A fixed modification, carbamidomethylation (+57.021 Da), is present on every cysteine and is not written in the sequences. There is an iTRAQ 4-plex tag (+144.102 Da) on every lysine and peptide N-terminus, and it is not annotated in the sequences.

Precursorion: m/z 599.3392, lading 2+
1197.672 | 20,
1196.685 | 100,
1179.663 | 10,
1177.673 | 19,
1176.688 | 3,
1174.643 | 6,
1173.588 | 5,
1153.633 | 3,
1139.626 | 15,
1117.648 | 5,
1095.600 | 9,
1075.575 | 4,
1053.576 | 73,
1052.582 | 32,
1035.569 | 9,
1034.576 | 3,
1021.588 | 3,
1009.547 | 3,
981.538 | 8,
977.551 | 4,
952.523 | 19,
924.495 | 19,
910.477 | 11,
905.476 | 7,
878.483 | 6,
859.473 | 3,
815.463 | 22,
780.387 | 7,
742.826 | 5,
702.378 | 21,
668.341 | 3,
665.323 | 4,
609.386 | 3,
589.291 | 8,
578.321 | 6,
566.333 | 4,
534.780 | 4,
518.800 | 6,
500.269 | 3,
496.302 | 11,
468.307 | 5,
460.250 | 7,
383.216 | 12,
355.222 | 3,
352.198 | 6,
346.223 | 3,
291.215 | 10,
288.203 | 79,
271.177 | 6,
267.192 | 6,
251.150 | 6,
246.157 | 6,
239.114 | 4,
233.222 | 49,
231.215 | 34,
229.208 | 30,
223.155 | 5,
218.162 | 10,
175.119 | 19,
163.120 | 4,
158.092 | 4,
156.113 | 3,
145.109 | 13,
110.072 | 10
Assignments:
- y1 +R, 175.119
- y2 +I, 288.203
- y4 +GD, 460.250
- y5 +E, 589.291
- y6 +I, 702.378
- y7 +L, 815.463
- y8 +H, 952.523
- b1 +T, 246.157
- b2 +H, 383.216
- b3 +L, 496.302
- b4 +I, 609.386
- b7 +EGD, 910.477
- y1-NH3, 158.092
- y2-NH3, 271.177
- a1, 218.162
- a2, 355.222
- a3, 468.307
- p, 1197.672
- immonium H, 110.072
- cleaved tag, 145.109
Best candidate: THLIEGDIR, 0.99
Calculated monoisotopic mass: 1196.6635 Da; Precursor error: +0.3 ppm; Matched intensity: 34%; Bonds covered: 7 of 8; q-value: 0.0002; Order not fixed by the main ion series: G6-D7

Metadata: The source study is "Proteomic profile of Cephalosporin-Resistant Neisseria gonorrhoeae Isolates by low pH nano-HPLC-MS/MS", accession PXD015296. Sample origin: Neisseria gonorrhoeae. Sample conditions: material: cells; medium: GC agar; time: 20 h growth; extract: whole-cell lysate, tryptic peptides; itraq channels: reference strain ATCC 49226 (114) and three cephalosporin-resistant clinical isolates (115, 116, 117). Digested with trypsin. The measurements were made on Q Exactive.